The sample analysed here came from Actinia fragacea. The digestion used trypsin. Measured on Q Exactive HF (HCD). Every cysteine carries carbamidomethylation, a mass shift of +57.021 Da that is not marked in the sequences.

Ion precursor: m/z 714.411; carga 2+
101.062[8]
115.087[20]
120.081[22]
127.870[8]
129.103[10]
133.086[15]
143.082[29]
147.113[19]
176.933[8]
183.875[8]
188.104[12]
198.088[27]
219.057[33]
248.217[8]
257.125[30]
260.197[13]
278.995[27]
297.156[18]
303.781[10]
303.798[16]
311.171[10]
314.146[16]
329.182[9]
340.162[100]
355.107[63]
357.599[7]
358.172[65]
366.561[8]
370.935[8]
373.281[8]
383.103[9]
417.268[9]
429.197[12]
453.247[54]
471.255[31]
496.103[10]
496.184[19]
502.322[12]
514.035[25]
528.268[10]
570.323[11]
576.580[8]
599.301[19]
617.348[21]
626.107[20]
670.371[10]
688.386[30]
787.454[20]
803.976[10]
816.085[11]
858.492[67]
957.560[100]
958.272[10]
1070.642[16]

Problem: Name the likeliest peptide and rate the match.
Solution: (+43.01)-VNTLVAVADELIK
Assignment confidence: highly likely
Alternatives: none

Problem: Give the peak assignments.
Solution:
mz,ion
115.087,a1
129.103,y1-H2O
143.082,b1
147.113,y1
257.125,b2
260.197,y2
311.171,int NTL-H2O
329.182,int NTL
340.162,b3-H2O
358.172,b3
373.281,y3
429.197,int ADEL
453.247,b4-H2O
471.255,b4
502.322,y4
570.323,b5
617.348,y5
670.371,y6-H2O
688.386,y6
787.454,y7
858.492,y8
957.560,y9
1070.642,y10

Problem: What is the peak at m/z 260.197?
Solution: The peak at m/z 260.197 belongs to y2, i.e. the last 2 residues (IK), charge 1+.

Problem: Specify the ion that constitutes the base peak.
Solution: Peak m/z 340.162 -> b3-H2O: the first 3 residues (VNT), charge 1+ after loss of water.